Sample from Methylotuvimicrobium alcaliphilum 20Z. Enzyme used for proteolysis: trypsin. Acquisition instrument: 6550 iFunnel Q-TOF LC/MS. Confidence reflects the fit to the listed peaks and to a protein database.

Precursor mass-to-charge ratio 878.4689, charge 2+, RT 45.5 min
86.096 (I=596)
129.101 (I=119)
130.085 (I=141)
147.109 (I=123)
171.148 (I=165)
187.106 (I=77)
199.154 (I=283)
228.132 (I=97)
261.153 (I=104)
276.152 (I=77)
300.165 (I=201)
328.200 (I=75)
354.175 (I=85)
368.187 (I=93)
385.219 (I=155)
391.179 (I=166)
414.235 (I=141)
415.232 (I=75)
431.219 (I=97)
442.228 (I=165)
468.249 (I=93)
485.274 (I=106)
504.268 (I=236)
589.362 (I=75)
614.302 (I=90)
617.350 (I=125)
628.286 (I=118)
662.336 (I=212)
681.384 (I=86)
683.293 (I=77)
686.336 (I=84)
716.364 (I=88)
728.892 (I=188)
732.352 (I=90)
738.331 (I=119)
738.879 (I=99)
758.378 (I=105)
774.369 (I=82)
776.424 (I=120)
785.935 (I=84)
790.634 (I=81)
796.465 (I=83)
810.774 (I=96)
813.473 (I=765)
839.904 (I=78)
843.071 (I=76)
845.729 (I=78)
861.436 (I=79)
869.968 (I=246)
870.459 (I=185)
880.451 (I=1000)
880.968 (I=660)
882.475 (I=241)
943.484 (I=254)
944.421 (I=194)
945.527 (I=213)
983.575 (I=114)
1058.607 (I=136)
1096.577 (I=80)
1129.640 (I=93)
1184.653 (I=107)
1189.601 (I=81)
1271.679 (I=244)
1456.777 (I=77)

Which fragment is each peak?
276.152 [y_2]; 391.179 [y_3]; 504.268 [y_4]; 617.350 [y_5]; 813.473 [y_7]; 983.575 [y_9]; 1184.653 [y_11]; 1271.679 [y_12]; 1456.777 [y_14]; 728.892 [y_14(2+)]; 187.106 [b_2]; 414.235 [b_4]; 485.274 [b_5]; 686.336 [b_7]; 943.484 [b_10]; 129.101 [y_1-H2O]; 130.085 [y_1-NH3]; 776.424 [y_15-H2O(2+)]; 468.249 [b_5-NH3]; 869.968 [precursor-NH3(2+)]; 86.096 [imm(L/I)]

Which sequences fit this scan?
SVLNASNSGIPVILDEK
Posterior probability: 0.90

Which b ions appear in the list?
b2, b4, b5, b7 and b10.

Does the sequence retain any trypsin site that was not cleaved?
No missed sites.

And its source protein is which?
Septum site-determining protein MinD (minD, G4T0R9), residues 220 to 236.